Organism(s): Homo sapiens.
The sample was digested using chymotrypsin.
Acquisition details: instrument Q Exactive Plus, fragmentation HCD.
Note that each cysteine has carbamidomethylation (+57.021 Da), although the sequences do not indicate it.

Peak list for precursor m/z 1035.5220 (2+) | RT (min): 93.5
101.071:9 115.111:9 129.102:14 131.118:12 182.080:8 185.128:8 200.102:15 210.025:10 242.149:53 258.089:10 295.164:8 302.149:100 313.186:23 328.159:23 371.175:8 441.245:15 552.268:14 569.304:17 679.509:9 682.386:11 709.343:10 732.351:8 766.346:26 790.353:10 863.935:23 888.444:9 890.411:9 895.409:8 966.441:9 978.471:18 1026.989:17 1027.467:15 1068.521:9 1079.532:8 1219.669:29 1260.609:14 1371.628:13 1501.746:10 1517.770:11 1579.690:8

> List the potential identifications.
IQAQQLQGEALHQMQALY (99%)

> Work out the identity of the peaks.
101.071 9 imm(Q)
115.111 9 ?
129.102 14 ?
131.118 12 ?
182.080 8 y_1
185.128 8 ?
200.102 15 ?
210.025 10 ?
242.149 53 b_2
258.089 10 ?
295.164 8 y_2
302.149 100 ?
313.186 23 b_3
328.159 23 internal-QAQ
371.175 8 ?
441.245 15 b_4
552.268 14 b_5-NH3
569.304 17 b_5
679.509 9 ?
682.386 11 b_6
709.343 10 ?
732.351 8 ?
766.346 26 ?
790.353 10 ?
863.935 23 ?
888.444 9 b_16(2+)
890.411 9 y_7
895.409 8 ?
966.441 9 ?
978.471 18 ?
1026.989 17 ?
1027.467 15 ?
1068.521 9 ?
1079.532 8 ?
1219.669 29 ?
1260.609 14 y_11
1371.628 13 y_12-NH3
1501.746 10 y_13
1517.770 11 ?
1579.690 8 ?

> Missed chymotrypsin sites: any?
3, after L6, L11 and L17.

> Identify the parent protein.
Signal transducer and activator of transcription 5B (STAT5B, P51692), residues 5 to 22.

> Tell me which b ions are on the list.
b2, b3, b4, b5, b6 and b16.